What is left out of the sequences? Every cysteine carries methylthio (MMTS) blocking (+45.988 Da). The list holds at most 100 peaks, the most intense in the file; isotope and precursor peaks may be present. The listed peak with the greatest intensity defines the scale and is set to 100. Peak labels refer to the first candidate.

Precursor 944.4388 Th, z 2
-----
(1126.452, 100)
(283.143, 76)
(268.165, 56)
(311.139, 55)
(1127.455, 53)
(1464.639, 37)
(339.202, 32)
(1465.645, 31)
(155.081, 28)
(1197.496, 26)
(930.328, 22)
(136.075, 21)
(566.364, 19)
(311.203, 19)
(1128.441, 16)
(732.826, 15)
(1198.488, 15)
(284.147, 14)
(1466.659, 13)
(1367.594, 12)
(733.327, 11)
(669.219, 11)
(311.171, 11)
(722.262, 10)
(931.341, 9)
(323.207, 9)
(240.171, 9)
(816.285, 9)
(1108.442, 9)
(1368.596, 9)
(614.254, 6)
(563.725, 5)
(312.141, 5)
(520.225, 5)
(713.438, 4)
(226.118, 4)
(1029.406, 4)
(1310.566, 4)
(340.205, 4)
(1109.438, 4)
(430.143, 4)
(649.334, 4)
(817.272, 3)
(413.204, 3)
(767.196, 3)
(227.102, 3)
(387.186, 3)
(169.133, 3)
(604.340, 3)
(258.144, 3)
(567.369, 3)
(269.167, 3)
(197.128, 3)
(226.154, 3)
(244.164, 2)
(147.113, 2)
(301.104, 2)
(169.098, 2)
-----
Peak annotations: 147.113 y1, 520.225 y4, 669.219 y5, 816.285 y6, 930.328 y7, 1029.406 y8, 1126.452 y9, 563.725 y9 2+, 1197.496 y10, 1310.566 y11, 1367.594 y12, 1464.639 y13, 732.826 y13 2+, 311.139 b2, 258.144 y2-H2O, 387.186 y3-H2O, 1108.442 y9-H2O, 283.143 a2, 155.081 int. PG, 169.098 int. AP, 169.133 int. PV-CO, 197.128 int. PV, 268.165 int. LPG, 311.171 int. PVN, 339.202 int. PGLA, 722.262 int. PVNFCD, 136.075 immonium Y, 269.167 int. LPG isotope, 284.147 a2 isotope, 312.141 b2 isotope, 340.205 int. PGLA isotope, 733.327 y13 2+ isotope, 1109.438 y9-H2O isotope, 1127.455 y9 isotope, 1368.596 y12 isotope, 1465.645 y13 isotope, 1466.659 y13 2nd isotope
First choice: FYLPGLAPVNFCDEEK
Match confidence: 0.99
PTMs: only the fixed ones; Formula: C87H126N18O25S2; Matched intensity: 83%; From protein: Transmembrane 9 superfamily member 2 (TM9SF2, Q99805); Residues: 36-51; Taxon: Homo sapiens

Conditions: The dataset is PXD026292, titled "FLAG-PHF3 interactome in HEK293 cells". The sample material stems from Homo sapiens. Sample conditions: strain: HEK293T; material: cells (anti-FLAG immunoprecipitate); time: 48 h after transfection; extract: glycine eluate, trypsin digest. Peptides were generated by digestion with trypsin. The instrument in this experiment was Q Exactive; ions were fragmented by HCD.